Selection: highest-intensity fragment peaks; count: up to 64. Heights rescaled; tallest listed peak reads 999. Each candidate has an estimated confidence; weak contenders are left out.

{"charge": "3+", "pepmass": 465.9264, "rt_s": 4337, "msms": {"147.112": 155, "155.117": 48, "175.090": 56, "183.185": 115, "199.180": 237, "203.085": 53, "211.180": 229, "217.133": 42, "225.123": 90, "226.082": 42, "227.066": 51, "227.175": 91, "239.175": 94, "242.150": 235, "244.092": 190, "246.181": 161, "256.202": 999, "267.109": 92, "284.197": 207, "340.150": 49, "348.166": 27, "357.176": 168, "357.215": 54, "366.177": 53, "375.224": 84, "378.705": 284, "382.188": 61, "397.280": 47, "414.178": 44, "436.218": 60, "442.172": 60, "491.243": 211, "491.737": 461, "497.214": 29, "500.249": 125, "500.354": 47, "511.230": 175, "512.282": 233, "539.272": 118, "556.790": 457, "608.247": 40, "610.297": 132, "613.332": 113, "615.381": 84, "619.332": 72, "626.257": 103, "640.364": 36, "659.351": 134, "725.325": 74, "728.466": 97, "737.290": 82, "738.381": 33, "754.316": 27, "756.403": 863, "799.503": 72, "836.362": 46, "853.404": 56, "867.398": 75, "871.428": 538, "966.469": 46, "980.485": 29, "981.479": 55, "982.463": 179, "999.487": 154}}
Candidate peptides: {"(cam)-LLLQDPFHEVK": 0.85, "anything else": 0.15}
Mods: carbamidomethylation on the N-terminus
Molecular formula: C65H102N16O18
Error: +1.1 ppm
Share of listed intensity explained: 78%
Bonds covered: 10 of 10
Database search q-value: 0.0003
Identified fragments: 147.112 -> y1; 246.181 -> y2; 375.224 -> y3; 512.282 -> y4; 659.351 -> y5; 756.403 -> y6; 378.705 -> y6²⁺; 871.428 -> y7; 436.218 -> y7²⁺; 999.487 -> y8; 500.249 -> y8²⁺; 556.790 -> y9²⁺; 613.332 -> y10²⁺; 284.197 -> b2; 397.280 -> b3; 640.364 -> b5; 357.215 -> y3-H2O; 981.479 -> y8-H2O; 982.463 -> y8-NH3; 491.243 -> y8-H2O²⁺; 491.737 -> y8-NH3²⁺; 256.202 -> a2; 199.180 -> internal-LL-CO; 227.175 -> internal-LL; 242.150 -> internal-LQ; 244.092 -> internal-QD; 267.109 -> internal-HE; 348.166 -> internal-HEV-H2O; 357.176 -> internal-LQD; 366.177 -> internal-HEV; 382.188 -> internal-PFH; 414.178 -> internal-FHE; 497.214 -> internal-DPFH; 511.230 -> internal-PFHE; 610.297 -> internal-PFHEV

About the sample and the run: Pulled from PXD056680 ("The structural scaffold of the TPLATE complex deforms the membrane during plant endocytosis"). The biological material was derived from Arabidopsis thaliana. The proteins were cleaved with trypsin.